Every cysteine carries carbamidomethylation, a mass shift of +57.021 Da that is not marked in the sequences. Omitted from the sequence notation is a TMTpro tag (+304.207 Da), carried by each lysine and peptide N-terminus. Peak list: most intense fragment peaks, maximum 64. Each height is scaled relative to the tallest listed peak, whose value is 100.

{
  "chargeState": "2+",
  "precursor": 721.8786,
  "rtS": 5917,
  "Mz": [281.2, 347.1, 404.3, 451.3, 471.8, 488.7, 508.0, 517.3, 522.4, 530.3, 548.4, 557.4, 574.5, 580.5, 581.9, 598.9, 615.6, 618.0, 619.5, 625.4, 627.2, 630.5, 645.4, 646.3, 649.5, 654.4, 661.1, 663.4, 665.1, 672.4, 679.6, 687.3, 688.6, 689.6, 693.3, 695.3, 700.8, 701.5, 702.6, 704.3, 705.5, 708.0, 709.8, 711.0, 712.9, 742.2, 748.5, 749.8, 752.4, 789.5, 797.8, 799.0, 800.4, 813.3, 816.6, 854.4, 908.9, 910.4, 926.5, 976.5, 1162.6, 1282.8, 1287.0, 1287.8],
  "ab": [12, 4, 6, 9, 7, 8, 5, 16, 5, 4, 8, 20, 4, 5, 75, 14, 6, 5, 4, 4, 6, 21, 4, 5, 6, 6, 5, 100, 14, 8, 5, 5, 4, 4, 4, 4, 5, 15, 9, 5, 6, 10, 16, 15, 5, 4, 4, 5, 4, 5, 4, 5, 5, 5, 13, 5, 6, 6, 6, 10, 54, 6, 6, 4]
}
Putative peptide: VIIADCGEYV [0.99]
Calculated mass: 1441.7448 Da
Explained intensity: 25%
Bonds covered: 7 of 9
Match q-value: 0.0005
Protein: Peptidyl-prolyl cis-trans isomerase E (PPIE, Q9UNP9)
Location: 292-301
Precursor neutral mass: 1441.743 Da
Residues the ladder does not order: G7-E8, Y9-V10
Identified fragments: 281.2 y2, 627.2 y5, 813.3 y7, 926.5 y8, 404.3 b1, 517.3 b2, 630.5 b3, 701.5 b4, 816.6 b5, 976.5 b6, 1162.6 b8, 712.9 precursor-H2O++

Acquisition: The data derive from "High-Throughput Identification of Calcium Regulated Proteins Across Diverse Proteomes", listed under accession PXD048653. Biological source: Homo sapiens. Conditions of this sample: strain: HEK293T; material: cell lysate, soluble fraction after heating; treatment: thermal gradient 42-62 °C (PISA); fraction: 2. Protein digestion was performed with trypsin. MS2 spectra: CID, acquired on Orbitrap Eclipse. Fragment masses are of low resolution, good to about 0.5 m/z.